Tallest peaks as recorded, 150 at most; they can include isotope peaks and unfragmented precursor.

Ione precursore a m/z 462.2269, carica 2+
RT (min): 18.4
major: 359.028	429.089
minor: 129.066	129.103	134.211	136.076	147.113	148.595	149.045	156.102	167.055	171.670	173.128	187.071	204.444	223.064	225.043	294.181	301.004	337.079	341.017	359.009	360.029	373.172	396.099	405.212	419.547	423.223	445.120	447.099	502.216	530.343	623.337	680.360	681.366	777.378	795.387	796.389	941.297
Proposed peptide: GADGK(lac)EFK
Estimated confidence: fairly confident, 90%
Precursor mass error: -0.4 ppm; Matched intensity: 18%; Observed mass: 922.439 Da
Peak annotations:
795.387  y6
129.066  b2
680.360  y5
294.181  y2
147.113  y1
796.389  y6 iso1
777.378  y6-18
405.212  y3-18
423.223  y3
623.337  y4
129.103  y1-18
681.366  y5 iso1

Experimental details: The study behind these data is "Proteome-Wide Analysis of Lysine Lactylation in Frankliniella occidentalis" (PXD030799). The sample originates from Frankliniella sp. BIOUG14947-G11. Survey of lysine lactylation across the proteome of the western flower thrips, a vector of plant viruses. Whole thrips proteins were digested and lactylated peptides were enriched with an anti-lactyllysine antibody; there are no experimental groups. Experimental condition: material: whole insect; extract: anti-lactyllysine immunoaffinity enrichment. The proteins had been digested by trypsin. The fragmentation method was HCD, and the measurements were made on Q Exactive HF.